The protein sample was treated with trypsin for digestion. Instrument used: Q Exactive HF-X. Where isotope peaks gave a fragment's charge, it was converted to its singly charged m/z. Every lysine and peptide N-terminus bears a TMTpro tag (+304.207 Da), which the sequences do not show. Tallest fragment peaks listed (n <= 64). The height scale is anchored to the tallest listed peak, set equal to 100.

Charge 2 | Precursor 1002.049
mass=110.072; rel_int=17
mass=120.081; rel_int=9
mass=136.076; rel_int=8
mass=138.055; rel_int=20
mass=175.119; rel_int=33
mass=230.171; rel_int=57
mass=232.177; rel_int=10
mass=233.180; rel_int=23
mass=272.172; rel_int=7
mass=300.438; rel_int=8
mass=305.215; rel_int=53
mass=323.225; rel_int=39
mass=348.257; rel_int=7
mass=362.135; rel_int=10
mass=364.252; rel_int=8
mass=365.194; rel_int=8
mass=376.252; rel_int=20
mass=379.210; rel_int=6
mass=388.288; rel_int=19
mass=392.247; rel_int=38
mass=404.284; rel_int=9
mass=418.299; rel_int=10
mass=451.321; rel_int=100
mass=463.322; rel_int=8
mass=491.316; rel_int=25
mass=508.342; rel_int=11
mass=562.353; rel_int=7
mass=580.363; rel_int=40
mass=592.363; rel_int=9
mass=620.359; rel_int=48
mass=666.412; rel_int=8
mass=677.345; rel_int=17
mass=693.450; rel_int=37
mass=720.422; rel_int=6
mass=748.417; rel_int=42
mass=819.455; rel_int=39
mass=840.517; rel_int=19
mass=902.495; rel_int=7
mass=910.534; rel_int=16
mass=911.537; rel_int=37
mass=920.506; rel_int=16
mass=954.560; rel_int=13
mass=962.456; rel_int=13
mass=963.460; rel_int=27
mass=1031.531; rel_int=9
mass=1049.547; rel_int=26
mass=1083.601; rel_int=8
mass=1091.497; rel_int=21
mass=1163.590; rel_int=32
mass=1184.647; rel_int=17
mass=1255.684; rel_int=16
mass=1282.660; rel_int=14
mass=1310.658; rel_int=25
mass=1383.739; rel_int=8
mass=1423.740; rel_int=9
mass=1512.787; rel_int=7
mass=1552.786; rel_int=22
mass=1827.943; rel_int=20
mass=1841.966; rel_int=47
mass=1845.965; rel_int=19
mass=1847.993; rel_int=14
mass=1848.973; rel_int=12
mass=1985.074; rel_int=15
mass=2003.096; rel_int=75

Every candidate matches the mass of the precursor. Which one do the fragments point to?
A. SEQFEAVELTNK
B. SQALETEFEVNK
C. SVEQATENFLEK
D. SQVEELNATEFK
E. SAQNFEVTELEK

The answer is C. Matched b and y ion counts: 4 for A, 3 for B, 21 for C, 5 for D and 7 for E.

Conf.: almost certain, 99%
Labelled peaks:
* 451.321 = y1 +K
* 580.363 = y2 +E
* 693.450 = y3 +L
* 840.517 = y4 +F
* 954.560 = y5 +N
* 1083.601 = y6 +E
* 1184.647 = y7 +T
* 1255.684 = y8 +A
* 1383.739 = y9 +Q
* 1512.787 = y10 +E
* 392.247 = b1 +S
* 491.316 = b2 +V
* 620.359 = b3 +E
* 748.417 = b4 +Q
* 819.455 = b5 +A
* 920.506 = b6 +T
* 1049.547 = b7 +E
* 1163.590 = b8 +N
* 1310.658 = b9 +F
* 1423.740 = b10 +L
* 1552.786 = b11 +E
* 562.353 = y2-H2O
* 902.495 = b6-H2O
* 1031.531 = b7-H2O
* 364.252 = a1
* 463.322 = a2
* 592.363 = a3
* 720.422 = a4
* 1282.660 = a9
* 2003.096 = p
* 120.081 = imm(F)
* 305.215 = whole tag